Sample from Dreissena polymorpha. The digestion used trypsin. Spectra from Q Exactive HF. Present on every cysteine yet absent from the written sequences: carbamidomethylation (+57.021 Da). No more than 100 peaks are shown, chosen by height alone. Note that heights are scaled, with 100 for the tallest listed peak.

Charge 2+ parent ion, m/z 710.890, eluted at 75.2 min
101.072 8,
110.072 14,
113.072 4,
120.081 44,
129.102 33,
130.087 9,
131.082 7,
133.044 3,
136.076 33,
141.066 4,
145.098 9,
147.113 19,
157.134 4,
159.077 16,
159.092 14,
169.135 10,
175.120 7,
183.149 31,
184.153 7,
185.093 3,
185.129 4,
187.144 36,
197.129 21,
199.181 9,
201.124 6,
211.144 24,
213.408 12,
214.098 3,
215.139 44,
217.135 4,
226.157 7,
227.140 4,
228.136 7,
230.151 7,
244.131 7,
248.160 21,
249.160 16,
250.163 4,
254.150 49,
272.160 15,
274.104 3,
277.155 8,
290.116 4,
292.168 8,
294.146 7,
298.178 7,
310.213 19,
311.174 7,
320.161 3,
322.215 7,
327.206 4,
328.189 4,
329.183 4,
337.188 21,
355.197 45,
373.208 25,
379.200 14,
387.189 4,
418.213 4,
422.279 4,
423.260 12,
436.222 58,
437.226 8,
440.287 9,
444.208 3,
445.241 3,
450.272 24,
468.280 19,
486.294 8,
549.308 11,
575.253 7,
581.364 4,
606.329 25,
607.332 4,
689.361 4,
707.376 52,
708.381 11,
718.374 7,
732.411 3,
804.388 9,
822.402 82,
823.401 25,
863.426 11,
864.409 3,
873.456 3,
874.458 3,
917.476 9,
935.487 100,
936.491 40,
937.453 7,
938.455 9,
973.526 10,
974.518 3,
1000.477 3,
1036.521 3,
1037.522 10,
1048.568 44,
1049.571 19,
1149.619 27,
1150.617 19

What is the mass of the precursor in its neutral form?
1419.765 Da, calculated as (m/z − 1.00728) × 2.

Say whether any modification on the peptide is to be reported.
Nope.

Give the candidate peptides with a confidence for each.
1. GTLTLIDTGIGMTK (secure, 99%)

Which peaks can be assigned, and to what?
147.11: y1 | 248.16: y2 | 379.20: y3 | 436.22: y4 | 549.31: y5 | 606.33: y6 | 707.38: y7 | 822.40: y8 | 935.49: y9 | 1048.57: y10 | 1149.62: y11 | 159.08: b2 | 272.16: b3 | 373.21: b4 | 486.29: b5 | 129.10: y1-H2O | 130.09: y1-NH3 | 230.15: y2-H2O | 418.21: y4-H2O | 689.36: y7-H2O | 804.39: y8-H2O | 917.48: y9-H2O | 141.07: b2-H2O | 254.15: b3-H2O | 355.20: b4-H2O | 468.28: b5-H2O | 581.36: b6-H2O | 131.08: a2 | 187.14: int TL-CO | 197.13: int TL-H2O | 215.14: int TL | 228.14: int GIG | 274.10: int DTG | 290.12: int GMT | 329.18: int TGIG | 387.19: int IDTG | 437.23: y4 isotope | 607.33: y6 isotope | 708.38: y7 isotope | 823.40: y8 isotope | 936.49: y9 isotope | 1049.57: y10 isotope | 1150.62: y11 isotope

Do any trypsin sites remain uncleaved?
The peptide contains none.